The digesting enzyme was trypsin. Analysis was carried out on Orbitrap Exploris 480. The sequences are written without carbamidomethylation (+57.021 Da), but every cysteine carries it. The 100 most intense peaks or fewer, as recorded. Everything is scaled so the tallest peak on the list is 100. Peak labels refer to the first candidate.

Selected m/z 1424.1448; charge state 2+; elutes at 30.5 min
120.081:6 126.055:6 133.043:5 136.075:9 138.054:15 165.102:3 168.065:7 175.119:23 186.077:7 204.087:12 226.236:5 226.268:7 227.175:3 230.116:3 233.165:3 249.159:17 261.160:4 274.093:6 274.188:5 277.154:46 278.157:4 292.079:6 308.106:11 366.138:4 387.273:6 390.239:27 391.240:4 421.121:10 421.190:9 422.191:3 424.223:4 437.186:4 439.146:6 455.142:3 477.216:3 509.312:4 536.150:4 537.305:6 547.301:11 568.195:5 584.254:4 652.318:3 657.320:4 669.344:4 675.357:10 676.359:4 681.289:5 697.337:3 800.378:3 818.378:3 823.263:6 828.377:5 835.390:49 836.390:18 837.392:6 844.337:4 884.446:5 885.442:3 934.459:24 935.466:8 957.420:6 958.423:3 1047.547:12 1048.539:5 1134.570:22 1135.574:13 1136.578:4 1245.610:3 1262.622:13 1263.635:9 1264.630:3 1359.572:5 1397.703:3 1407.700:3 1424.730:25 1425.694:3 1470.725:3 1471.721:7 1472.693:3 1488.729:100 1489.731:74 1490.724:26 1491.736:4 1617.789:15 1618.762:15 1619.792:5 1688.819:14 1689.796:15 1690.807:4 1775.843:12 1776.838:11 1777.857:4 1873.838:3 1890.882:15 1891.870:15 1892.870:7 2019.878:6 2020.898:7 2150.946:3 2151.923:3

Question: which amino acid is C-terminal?
R, that is, arginine.

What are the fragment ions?
mz,ion
175.119,y1 +R
274.188,y2 +V
387.273,y3 +L
547.301,y4 +C
675.357,y5 +Q
835.390,y6 +C
934.459,y7 +V
1047.547,y8 +L
1134.570,y9 +S
1262.622,y10 +Q
1488.729,y12 +PE
1617.789,y13 +E
1688.819,y14 +A
1775.843,y15 +S
1890.882,y16 +N(+0.98)
2150.946,y18 +ME
277.154,b2 +YL
390.239,b3 +L
537.305,b4 +F
697.337,b5 +C
828.377,b6 +M
957.420,b7 +E
1359.572,b11
1245.610,y10-NH3
1470.725,y12-H2O
800.378,y13-H2O^2+
1873.838,y16-NH3
249.159,a2
509.312,a4
669.344,a5
227.175,internal-LL
233.165,internal-LF-CO
261.160,internal-LF
292.079,internal-CM
308.106,internal-FC
421.121,internal-CME
421.190,internal-LFC
439.146,internal-FCM
536.150,internal-CMEN(+0.98)
120.081,imm(F)
133.043,imm(C(cam))
136.075,imm(Y)
278.157,b2 13C
391.240,b3 13C
422.191,internal-LFC 13C
676.359,y5 13C
836.390,y6 13C
837.392,y6 13C2
935.466,y7 13C
958.423,b7 13C
1135.574,y9 13C
1136.578,y9 13C2
1263.635,y10 13C
1264.630,y10 13C2
1489.731,y12 13C
1490.724,y12 13C2
1491.736,y12 13C3
1776.838,y15 13C
1891.870,y16 13C
1892.870,y16 13C2

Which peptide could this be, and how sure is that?
YLLFCMEN(+0.98)SAEPEQSLVCQCLVR
Certainty: 0.99

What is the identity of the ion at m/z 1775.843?
At m/z 1775.843 the ion is y15, which denotes the last 15 residues (SAEPEQSLVCQCLVR), charge 1+.

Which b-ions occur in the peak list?
b2, b3, b4, b5, b6, b7 and b11.

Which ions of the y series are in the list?
y1, y2, y3, y4, y5, y6, y7, y8, y9, y10, y12, y13, y14, y15, y16 and y18.